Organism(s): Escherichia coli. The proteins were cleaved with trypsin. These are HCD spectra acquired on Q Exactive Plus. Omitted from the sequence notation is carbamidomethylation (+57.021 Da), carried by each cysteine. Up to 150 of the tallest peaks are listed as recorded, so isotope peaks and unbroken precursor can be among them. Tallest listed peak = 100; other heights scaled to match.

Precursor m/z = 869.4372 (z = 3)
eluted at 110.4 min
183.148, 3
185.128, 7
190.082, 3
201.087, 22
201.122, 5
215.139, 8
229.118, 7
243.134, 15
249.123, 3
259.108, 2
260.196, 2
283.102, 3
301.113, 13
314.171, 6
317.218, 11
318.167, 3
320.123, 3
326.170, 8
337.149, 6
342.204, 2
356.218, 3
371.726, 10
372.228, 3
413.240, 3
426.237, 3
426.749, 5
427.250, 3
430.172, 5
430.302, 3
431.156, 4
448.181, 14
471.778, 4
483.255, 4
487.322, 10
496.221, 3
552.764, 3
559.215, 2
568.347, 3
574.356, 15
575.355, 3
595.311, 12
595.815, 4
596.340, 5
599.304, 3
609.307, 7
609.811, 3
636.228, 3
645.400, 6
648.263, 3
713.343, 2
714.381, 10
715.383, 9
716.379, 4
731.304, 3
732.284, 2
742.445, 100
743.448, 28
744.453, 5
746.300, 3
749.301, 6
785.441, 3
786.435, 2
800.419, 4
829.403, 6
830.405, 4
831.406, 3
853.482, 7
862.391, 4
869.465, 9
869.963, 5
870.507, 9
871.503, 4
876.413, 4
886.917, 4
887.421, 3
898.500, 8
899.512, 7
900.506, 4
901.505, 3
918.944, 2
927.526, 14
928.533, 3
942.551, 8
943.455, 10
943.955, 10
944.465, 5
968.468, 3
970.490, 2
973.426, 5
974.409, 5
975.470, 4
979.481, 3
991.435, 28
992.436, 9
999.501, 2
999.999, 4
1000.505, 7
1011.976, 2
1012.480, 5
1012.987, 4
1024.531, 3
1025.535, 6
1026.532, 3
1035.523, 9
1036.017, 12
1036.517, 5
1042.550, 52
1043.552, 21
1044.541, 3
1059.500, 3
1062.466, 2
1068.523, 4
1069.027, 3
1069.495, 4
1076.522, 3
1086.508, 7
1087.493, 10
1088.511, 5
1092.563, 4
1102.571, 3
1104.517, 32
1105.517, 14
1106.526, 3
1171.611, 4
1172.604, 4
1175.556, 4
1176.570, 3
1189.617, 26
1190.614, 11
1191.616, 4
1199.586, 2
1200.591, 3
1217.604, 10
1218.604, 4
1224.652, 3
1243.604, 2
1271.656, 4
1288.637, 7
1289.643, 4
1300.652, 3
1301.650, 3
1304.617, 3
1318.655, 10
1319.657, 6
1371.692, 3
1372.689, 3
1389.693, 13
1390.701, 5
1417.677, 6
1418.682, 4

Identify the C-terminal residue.
Lysine, i.e. K.

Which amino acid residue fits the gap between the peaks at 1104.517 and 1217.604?
gap=113.087; residue=leucine or isoleucine (L/I); residue mass=113.084

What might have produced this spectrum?
IELGGENYDIIAEFN(+0.98)GQPASGLGIK - secure, 99%

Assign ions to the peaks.
mz,ion
260.196,y2
317.218,y3
430.302,y4
487.322,y5
574.356,y6
645.400,y7
742.445,y8
371.726,y8^2
927.526,y10
1042.550,y11
1189.617,y12
595.311,y12^2
1318.655,y13
1389.693,y14
243.134,b2
356.218,b3
413.240,b4
599.304,b6
713.343,b7
876.413,b8
991.435,b9
1104.517,b10
1217.604,b11
1288.637,b12
1417.677,b13
853.482,y9-17
426.749,y9-18^2
1024.531,y11-18
1025.535,y11-17
1171.611,y12-18
1300.652,y13-18
1371.692,y14-18
973.426,b9-18
974.409,b9-17
1086.508,b10-18
1087.493,b10-17
1199.586,b11-18
1200.591,b11-17
215.139,a2
1076.522,a10
185.128,IA internal
201.087,AE internal
201.122,DI-28 internal
229.118,DI internal
283.102,GEN-18 internal
301.113,GEN internal
314.171,IAE internal
320.123,FN(+0.98)G internal
342.204,DII internal
426.237,PASGL internal
448.181,FN(+0.98)GQ internal
483.255,PASGLG internal
372.228,y8^2 iso1
427.250,y9-18^2 iso1
575.355,y6 iso1
595.815,y12^2 iso1
743.448,y8 iso1
744.453,y8 iso2
928.533,y10 iso1
992.436,b9 iso1
1026.532,y11-17 iso1
1043.552,y11 iso1
1105.517,b10 iso1
1106.526,b10 iso2
1190.614,y12 iso1
1191.616,y12 iso2
1218.604,b11 iso1
1289.643,b12 iso1
1301.650,y13-18 iso1
1319.657,y13 iso1
1372.689,y14-18 iso1
1390.701,y14 iso1
1418.682,b13 iso1